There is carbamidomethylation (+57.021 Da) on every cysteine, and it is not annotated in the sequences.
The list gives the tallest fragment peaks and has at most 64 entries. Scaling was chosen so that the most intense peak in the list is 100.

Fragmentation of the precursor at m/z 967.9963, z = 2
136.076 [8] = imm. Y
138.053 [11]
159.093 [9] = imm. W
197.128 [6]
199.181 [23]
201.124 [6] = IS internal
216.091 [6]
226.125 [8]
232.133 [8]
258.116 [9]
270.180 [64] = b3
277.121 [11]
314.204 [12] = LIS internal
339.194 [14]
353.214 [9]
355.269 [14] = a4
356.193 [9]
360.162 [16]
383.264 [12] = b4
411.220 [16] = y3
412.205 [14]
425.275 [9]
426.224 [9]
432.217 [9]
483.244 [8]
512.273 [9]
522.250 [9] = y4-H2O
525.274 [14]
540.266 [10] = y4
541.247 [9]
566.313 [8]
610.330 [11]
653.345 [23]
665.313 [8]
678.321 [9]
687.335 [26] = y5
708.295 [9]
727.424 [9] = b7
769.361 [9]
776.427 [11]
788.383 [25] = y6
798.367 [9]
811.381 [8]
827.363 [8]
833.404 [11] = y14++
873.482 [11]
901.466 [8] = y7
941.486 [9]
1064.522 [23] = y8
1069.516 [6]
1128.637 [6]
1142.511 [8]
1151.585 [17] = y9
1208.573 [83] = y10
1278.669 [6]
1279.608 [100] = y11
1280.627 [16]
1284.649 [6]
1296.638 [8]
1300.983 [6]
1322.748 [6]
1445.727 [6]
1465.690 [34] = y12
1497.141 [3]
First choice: VGLISWAGSYLTFETYK (near certain)
Theoretical neutral mass: 1933.9826 Da | Precursor error: -2.3 ppm | Explained intensity: 54% | Bonds covered: 12 of 16 | Residues whose order the peaks leave open: V1-L3, T15-K17

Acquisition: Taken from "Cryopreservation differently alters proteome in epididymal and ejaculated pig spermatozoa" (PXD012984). Organism of origin: Sus scrofa domesticus. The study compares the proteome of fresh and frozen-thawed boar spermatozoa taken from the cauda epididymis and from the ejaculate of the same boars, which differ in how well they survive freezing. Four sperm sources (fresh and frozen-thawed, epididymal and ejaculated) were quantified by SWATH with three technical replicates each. Recorded for this sample: material: spermatozoa. The proteins had been digested by trypsin. The measurements were made on TripleTOF 5600.